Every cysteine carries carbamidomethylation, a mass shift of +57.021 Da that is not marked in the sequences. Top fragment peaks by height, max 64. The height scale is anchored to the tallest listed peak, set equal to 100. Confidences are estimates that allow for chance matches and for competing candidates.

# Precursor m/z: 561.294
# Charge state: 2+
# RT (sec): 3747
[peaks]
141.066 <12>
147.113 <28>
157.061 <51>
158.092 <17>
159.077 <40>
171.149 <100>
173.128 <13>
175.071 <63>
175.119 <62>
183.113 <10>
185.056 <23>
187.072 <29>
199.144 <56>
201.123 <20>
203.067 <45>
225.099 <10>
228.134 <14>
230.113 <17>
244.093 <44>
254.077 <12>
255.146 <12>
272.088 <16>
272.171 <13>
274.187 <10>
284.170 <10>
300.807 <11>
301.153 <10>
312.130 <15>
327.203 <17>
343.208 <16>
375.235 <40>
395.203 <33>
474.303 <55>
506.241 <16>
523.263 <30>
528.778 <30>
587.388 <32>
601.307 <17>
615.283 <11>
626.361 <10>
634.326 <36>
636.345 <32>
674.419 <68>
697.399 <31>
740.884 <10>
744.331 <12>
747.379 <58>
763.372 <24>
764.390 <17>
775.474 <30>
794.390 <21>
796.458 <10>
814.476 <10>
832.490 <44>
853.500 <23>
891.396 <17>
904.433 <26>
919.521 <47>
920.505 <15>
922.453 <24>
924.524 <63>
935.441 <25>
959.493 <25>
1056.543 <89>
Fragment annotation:
158.092  y1-NH3+
175.071  a2+
175.119  y1+
185.056  b2-H2O+
203.067  b2+
272.088  b3-H2O+
274.187  y2+
375.235  y3+
474.303  y4+
587.388  y5+
674.419  y6+
775.474  y7+
814.476  y8-H2O+
832.490  y8+
919.521  y9+
Shortlist: {"DSSGTSLVTVR": "near certain"}
Modifications: none
Share of listed intensity explained: 31%
Bond coverage: 9 of 10
Protein's organism: Rattus norvegicus
Residues the ladder does not order: D1-S2
Looks chimeric with: VVAGVASALAHK, 2+, precursor 561.84. Ions: y1+ 147.113, b2+ 199.144, y2+ 284.170, b4+ 327.203, y6+ 626.361, y7+ 697.399, y10+ 924.524

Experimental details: This sample is of Rattus norvegicus origin. The sample: strain: Sprague-Dawley; material: liver; treatment: none (standard diet alone); dose: 0 mg/kg body weight; medium: standard diet; time: 12 weeks. The digest was prepared with trypsin. The mass spectrometer used was Q Exactive, with HCD as the fragmentation method.